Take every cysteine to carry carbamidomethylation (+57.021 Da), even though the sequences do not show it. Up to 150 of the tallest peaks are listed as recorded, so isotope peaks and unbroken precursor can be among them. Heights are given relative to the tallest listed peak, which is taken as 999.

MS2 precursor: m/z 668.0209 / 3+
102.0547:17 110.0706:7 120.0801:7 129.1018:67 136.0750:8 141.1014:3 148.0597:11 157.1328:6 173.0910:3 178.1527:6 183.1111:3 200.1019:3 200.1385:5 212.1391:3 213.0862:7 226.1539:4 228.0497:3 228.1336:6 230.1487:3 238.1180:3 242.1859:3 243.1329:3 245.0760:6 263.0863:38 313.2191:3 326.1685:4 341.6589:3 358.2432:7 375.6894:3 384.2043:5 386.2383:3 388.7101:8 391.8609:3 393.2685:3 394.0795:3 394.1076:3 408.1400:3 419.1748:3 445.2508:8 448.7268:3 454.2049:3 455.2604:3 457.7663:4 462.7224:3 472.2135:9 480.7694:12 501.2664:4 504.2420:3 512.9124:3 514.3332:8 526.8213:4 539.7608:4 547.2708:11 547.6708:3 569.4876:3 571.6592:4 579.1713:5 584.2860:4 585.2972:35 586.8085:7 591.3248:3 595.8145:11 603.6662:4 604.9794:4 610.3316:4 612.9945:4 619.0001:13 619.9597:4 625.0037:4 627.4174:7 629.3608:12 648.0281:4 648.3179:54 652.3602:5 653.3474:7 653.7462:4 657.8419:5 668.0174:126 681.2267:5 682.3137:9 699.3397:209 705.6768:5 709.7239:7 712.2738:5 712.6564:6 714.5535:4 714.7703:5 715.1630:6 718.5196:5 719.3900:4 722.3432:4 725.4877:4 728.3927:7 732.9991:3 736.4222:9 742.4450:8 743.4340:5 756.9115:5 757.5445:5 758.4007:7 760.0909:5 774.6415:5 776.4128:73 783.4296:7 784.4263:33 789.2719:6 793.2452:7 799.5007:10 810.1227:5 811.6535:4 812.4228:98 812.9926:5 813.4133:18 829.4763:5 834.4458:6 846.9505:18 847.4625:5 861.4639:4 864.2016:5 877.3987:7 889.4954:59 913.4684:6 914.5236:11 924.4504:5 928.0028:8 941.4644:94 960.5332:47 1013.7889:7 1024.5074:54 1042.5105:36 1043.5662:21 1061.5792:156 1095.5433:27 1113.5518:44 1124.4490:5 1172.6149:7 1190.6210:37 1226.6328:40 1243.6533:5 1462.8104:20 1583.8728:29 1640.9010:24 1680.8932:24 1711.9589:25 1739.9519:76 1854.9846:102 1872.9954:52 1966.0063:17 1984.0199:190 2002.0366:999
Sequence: ERDALNIETAIKTKGVDE (0.99)
PTMs: none; Theoretical neutral mass: 2001.0378 Da; Precursor mass error: +1.5 ppm; Backbone bonds with an ion: 15 of 17; Order not fixed by the main ion series: R2-A4
Fragment ions: 2002.0366 -> precursor | 699.3397 -> b6 | 1061.5792 -> y10 | 668.0174 -> precursor 3+ | 1854.9846 -> b17 | 812.4228 -> b7 | 941.4644 -> b8 | 1739.9519 -> b16 | 776.4128 -> y7 | 889.4954 -> y8 | 1024.5074 -> b9-H2O | 648.3179 -> y6 | 1872.9954 -> y17 | 960.5332 -> y9 | 1113.5518 -> b10 | 1226.6328 -> b11 | 263.0863 -> y2 | 1190.6210 -> y11 | 1042.5105 -> b9 | 585.2972 -> b5 | 784.4263 -> a7 | 1583.8728 -> b14 | 1095.5433 -> b10-H2O | 1711.9589 -> a16 | 1640.9010 -> b15 | 1043.5662 -> y10-H2O | 102.0547 -> a1 | 480.7694 -> y9 2+ | 595.8145 -> y11 2+ | 547.2708 -> y5 | 148.0597 -> y1 | 682.3137 -> b6-NH3 | 472.2135 -> b4 | 928.0028 -> b17 2+ | 445.2508 -> y8 2+ | 388.7101 -> y7 2+ | 758.4007 -> y7-H2O | 1172.6149 -> y11-H2O | 728.3927 -> b13 2+ | 783.4296 -> b14-H2O 2+ | 586.8085 -> y11-H2O 2+ | 358.2432 -> int KTK | 913.4684 -> a8 | 245.0760 -> y2-H2O | 228.1336 -> int LN | 756.9115 -> y14-H2O 2+ | 652.3602 -> y12 2+ | 200.1385 -> int LN-CO | 719.3900 -> b13-H2O 2+ | 625.0037 -> y17 3+ | 212.1391 -> int KT-H2O | 386.2383 -> int TKGV | 230.1487 -> int KT | 341.6589 -> b6-NH3 2+ | 419.1748 -> y4 | 243.1329 -> int IE | 454.2049 -> b4-H2O | 173.0910 -> int TA | 242.1859 -> int IK | 462.7224 -> b8-NH3 2+

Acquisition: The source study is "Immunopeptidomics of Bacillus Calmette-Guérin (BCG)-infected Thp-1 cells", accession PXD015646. Conditions of this sample: organism: Homo sapiens infected with Mycobacterium bovis BCG; strain: THP-1; material: macrophage-like cells (PMA-differentiated); treatment: infection with BCG-GFP; extract: HLA class I-bound peptides (W6/32 immunoprecipitation); fraction: pooled even HPLC fractions. The peptides went into the measurement without being digested by a protease. Mass spectrometer used: Orbitrap Fusion Lumos.